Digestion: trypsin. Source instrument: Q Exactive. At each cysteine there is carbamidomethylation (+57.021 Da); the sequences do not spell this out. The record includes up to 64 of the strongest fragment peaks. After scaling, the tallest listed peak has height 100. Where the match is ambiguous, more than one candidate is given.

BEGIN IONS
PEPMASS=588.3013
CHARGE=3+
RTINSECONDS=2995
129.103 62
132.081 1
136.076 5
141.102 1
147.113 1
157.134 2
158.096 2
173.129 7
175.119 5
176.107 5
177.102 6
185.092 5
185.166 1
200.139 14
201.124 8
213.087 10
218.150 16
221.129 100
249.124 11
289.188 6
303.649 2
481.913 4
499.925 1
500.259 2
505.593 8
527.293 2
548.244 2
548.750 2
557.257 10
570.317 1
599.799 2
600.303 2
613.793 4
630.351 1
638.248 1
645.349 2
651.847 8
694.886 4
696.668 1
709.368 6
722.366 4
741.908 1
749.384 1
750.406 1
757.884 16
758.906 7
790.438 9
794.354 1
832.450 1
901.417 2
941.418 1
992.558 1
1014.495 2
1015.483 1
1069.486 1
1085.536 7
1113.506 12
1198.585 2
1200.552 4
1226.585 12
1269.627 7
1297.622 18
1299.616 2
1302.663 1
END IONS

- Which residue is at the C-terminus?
  It is alanine (A).

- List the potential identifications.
  TFPDYFDRFTALAKA
Reliability: 99%
Not ruled out: n/a

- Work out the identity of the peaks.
  y_2 +KA at 218.150; y_3 +A at 289.188; y_9 at 992.558; y_10²⁺ +F at 570.317; y_11²⁺ +Y at 651.847; y_12²⁺ +D at 709.368; y_13²⁺ +P at 757.884; y_13³⁺ at 505.593; b_2 +TF at 249.124; y_2-H2O at 200.139; y_2-NH3 at 201.124; y_13-NH3²⁺ at 749.384; a_2 at 221.129; internal-PD-CO at 185.092; internal-PD at 213.087; internal-PDYFD at 638.248; internal-PDYFDR at 794.354; imm Y at 136.076